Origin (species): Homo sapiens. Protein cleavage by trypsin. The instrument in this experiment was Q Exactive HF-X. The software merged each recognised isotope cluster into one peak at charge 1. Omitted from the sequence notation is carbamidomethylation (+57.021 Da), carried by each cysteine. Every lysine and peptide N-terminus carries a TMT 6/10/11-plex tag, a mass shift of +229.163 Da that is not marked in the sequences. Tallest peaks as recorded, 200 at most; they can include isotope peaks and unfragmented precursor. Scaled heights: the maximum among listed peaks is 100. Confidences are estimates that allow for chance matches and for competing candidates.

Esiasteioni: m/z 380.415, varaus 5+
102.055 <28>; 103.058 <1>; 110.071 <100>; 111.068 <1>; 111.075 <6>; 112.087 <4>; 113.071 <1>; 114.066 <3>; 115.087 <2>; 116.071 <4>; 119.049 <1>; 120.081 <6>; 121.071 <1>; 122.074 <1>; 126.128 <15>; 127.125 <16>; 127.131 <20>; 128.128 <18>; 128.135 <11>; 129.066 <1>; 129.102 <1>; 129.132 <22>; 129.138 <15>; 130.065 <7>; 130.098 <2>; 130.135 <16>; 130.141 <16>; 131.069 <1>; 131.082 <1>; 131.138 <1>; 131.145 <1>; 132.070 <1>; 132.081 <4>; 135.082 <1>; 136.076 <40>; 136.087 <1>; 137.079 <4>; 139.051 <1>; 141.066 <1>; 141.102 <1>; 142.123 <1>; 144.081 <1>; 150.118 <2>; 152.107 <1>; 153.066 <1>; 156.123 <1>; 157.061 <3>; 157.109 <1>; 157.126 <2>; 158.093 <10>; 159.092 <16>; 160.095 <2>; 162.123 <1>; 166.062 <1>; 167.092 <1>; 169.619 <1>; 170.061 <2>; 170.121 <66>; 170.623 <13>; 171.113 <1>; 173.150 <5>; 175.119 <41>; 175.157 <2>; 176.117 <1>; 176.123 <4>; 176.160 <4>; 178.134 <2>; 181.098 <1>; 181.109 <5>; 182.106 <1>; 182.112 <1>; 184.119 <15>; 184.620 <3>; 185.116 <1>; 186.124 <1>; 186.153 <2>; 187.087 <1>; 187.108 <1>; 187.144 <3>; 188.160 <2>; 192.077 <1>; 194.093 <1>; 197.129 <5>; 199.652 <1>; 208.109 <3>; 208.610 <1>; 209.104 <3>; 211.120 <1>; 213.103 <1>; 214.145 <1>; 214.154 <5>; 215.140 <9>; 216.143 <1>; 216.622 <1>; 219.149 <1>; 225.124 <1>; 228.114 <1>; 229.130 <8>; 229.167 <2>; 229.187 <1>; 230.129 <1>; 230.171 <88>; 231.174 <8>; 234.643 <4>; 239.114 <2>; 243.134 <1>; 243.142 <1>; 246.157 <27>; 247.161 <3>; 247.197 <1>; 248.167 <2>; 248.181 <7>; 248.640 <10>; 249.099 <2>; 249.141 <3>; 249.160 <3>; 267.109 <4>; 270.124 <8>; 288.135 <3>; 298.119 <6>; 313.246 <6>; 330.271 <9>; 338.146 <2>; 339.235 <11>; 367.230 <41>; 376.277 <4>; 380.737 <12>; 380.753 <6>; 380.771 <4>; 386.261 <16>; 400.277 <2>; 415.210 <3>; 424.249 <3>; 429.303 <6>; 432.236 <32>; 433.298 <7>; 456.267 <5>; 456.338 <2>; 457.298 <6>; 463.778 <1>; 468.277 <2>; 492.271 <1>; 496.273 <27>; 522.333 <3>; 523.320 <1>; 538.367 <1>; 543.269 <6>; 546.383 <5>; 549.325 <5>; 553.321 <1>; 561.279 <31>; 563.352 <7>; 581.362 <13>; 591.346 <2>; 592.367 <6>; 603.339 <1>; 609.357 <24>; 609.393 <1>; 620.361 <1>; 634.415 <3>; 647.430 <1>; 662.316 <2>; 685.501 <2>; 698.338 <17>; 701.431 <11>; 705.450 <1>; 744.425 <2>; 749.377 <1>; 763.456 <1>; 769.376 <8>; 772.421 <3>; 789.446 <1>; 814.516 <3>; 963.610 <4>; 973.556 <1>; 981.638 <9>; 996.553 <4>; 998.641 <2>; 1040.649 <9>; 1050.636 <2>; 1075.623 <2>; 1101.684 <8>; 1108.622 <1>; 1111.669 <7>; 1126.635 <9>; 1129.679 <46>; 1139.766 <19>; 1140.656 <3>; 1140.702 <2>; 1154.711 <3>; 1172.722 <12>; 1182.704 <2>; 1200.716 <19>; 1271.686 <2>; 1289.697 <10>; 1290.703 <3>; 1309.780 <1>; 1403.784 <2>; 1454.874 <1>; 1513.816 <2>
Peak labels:
- 175.119: y1 +R
- 246.157: y2 +A
- 432.236: y3 +W
- 216.622: y3++
- 561.279: y4 +E
- 698.338: y5 +H
- 769.376: y6 +A
- 1126.635: y7 +K
- 1289.697: y8 +Y
- 367.230: b1 +H
- 184.119: b1++
- 496.273: b2 +E
- 248.640: b2++
- 609.357: b3 +L
- 772.421: b4 +Y
- 1129.679: b5 +K
- 1200.716: b6 +A
- 157.109: y1-H2O
- 158.093: y1-NH3
- 229.130: y2-NH3
- 415.210: y3-NH3
- 208.109: y3-NH3++
- 543.269: y4-H2O
- 1108.622: y7-H2O
- 1271.686: y8-H2O
- 1513.816: y10-H2O
- 591.346: b3-H2O
- 1111.669: b5-H2O
- 1182.704: b6-H2O
- 339.235: a1
- 468.277: a2
- 581.362: a3
- 744.425: a4
- 1101.684: a5
- 1172.722: a6
- 181.109: internal AH-CO
- 209.104: internal AH
- 215.140: internal EL-CO
- 225.124: internal EL-H2O
- 239.114: internal HE-CO
- 243.134: internal EL
- 249.099: internal HE-H2O
- 267.109: internal HE
- 338.146: internal AHE
- 429.303: internal KA
- 592.367: internal YKA
- 634.415: internal LYK
- 705.450: internal LYKA
- 763.456: internal ELYK
- 102.055: Imm-E
- 110.071: Imm-H
- 112.087: Imm-R-NH3
- 136.076: Imm-Y
- 159.092: Imm-W
- 230.171: whole tag
- 126.128: tag reporter
- 127.125: tag reporter
- 127.131: tag reporter
- 128.128: tag reporter
- 128.135: tag reporter
- 129.132: tag reporter
- 129.138: tag reporter
- 130.135: tag reporter
- 130.141: tag reporter
- 131.138: tag reporter
- 131.145: tag reporter
- 103.058: Imm-E isotope
- 111.075: Imm-H isotope
- 137.079: Imm-Y isotope
- 160.095: Imm-W isotope
- 176.123: y1 isotope
- 182.112: internal AH-CO isotope
- 184.620: b1++ isotope
- 208.610: y3-NH3++ isotope
- 216.143: internal EL-CO isotope
- 231.174: whole tag isotope
- 247.161: y2 isotope
- 249.141: b2++ isotope
- 1290.703: y8 isotope
First choice: HELYKAHEWAR
Reliability: 99%
Calculated mass: 1897.0364 Da
Bonds covered: 10 of 10
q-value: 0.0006
From protein: Secernin-1 (SCRN1, Q12765)
Protein positions: 345-355